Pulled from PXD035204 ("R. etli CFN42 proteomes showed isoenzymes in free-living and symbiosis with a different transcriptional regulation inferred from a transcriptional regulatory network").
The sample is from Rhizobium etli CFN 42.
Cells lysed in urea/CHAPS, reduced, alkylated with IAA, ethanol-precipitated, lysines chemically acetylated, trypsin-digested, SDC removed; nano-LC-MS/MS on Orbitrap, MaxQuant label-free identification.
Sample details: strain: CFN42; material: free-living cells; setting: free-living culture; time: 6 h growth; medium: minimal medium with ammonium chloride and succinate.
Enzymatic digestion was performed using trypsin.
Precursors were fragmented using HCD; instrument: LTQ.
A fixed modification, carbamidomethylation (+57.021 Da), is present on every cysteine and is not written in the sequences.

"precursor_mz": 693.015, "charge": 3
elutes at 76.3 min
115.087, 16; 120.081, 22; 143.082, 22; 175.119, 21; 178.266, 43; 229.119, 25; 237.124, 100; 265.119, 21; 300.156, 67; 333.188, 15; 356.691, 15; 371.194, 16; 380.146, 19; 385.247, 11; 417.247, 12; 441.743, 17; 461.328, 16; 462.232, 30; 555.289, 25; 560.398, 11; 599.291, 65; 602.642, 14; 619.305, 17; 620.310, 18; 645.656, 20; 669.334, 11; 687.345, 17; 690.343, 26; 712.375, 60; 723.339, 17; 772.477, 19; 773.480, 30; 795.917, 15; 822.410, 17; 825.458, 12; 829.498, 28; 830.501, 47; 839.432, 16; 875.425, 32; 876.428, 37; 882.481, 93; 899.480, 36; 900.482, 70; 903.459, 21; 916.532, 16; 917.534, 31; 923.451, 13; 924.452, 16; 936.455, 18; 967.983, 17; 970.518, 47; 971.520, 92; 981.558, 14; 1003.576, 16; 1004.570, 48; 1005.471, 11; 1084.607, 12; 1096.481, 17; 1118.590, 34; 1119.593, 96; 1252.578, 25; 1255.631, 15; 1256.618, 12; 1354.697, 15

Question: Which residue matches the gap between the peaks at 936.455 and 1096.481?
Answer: The spacing comes out at 160.026. That corresponds to cysteine (C) with carbamidomethylation, residue mass 160.031.

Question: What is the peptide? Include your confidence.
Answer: AAEGASHVVNCVGILHETGR
ID confidence: 99%

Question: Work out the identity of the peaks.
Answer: 115.087 = a2; 143.082 = b2; 175.119 = y1; 333.188 = y3; 356.691 = y6 2+; 441.743 = y8 2+; 462.232 = y4; 599.291 = y5; 602.642 = y17 3+; 619.305 = y11-H2O 2+; 645.656 = y18 3+; 669.334 = y12-NH3 2+; 687.345 = p-NH3 3+; 712.375 = y6; 723.339 = b8; 795.917 = y14 2+; 822.410 = b9; 825.458 = y7; 839.432 = y15 2+; 882.481 = y8; 903.459 = y17 2+; 923.451 = b18 2+; 936.455 = b10; 967.983 = y18 2+; 981.558 = y9; 1096.481 = b11; 1252.578 = b13; 1255.631 = y11; 1354.697 = y12